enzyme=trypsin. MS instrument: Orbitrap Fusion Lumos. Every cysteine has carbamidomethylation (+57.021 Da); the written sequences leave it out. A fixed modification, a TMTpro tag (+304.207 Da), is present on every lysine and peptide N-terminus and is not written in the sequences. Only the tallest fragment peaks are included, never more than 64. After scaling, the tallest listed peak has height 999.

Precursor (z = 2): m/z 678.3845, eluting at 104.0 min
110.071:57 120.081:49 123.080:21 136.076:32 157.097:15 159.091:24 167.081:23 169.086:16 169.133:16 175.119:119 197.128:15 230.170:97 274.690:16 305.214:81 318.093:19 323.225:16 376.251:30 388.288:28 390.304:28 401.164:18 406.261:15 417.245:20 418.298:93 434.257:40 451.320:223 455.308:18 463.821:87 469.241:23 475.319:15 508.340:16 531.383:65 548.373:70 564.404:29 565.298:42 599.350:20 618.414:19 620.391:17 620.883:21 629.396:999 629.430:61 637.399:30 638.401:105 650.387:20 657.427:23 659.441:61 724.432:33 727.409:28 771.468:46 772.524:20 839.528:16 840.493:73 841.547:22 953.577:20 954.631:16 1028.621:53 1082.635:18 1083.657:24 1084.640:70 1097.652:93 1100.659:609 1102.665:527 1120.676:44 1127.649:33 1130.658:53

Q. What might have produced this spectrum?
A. LLQLS[+79.9663]LER - 99%

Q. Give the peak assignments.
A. 175.12 [y1], 305.21 [whole tag], 390.30 [a1], 417.25 [y3], 418.30 [b1], 531.38 [b2], 599.35 [y5-H3PO4], 629.40 [parent-H3PO4++], 659.44 [b3], 727.41 [y6-H3PO4], 772.52 [b4], 840.49 [y7-H3PO4], 841.55 [b5-H3PO4], 954.63 [b6-H3PO4]

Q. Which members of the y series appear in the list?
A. y1 and y3.

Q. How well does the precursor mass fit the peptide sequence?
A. Computed m/z 678.3846, giving -0.1 ppm error.

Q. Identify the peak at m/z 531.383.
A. You are looking at b2 at m/z 531.383, which corresponds to the first 2 residues (LL), charge 1+.